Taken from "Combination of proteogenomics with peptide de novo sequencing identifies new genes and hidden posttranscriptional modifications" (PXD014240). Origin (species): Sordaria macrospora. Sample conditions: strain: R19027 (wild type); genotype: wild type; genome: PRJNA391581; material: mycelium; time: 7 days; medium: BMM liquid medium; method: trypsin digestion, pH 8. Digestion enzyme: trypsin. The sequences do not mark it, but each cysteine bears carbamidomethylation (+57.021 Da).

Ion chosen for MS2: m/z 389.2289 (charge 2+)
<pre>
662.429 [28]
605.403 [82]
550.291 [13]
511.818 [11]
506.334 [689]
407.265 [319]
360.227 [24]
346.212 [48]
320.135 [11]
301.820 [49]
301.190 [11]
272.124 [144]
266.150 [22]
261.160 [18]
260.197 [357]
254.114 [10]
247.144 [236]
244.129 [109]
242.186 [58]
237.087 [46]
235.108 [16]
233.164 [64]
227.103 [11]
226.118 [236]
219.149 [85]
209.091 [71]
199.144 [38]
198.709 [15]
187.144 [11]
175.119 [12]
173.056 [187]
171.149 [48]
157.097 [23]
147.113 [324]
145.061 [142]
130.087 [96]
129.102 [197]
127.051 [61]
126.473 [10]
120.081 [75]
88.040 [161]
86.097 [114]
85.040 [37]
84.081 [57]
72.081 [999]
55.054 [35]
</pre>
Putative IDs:
  DGVVFLK, very high, 99%
Elemental formula: C37H60N8O10 | Calculated mass: 776.4432 Da | Precursor mass error: +0.0 ppm | Share of listed intensity explained: 88% | Bond coverage: 6 of 6 | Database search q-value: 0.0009 | Source protein: Uncharacterized protein (SMACR_05066, A0A8S8ZZA4) | Position in protein: 74-80 | Neutral mass: 776.443 Da
Ions assigned: 72.08: imm(V); 84.08: imm(K-NH3); 86.10: imm(L/I); 88.04: a(1); 120.08: imm(F); 129.10: y(1)-H2O; 130.09: y(1)-NH3; 145.06: a(2); 147.11: y(1); 157.10: int(GV); 171.15: int(VV-CO); 173.06: b(2); 199.14: int(VV); 219.15: int(VF-CO); 233.16: int(FL-CO); 242.19: y(2)-H2O; 244.13: a(3); 247.14: int(VF); 254.11: b(3)-H2O; 260.20: y(2); 261.16: int(FL); 272.12: b(3); 346.21: int(VVF); 360.23: int(VFL); 407.27: y(3); 506.33: y(4); 605.40: y(5); 662.43: y(6)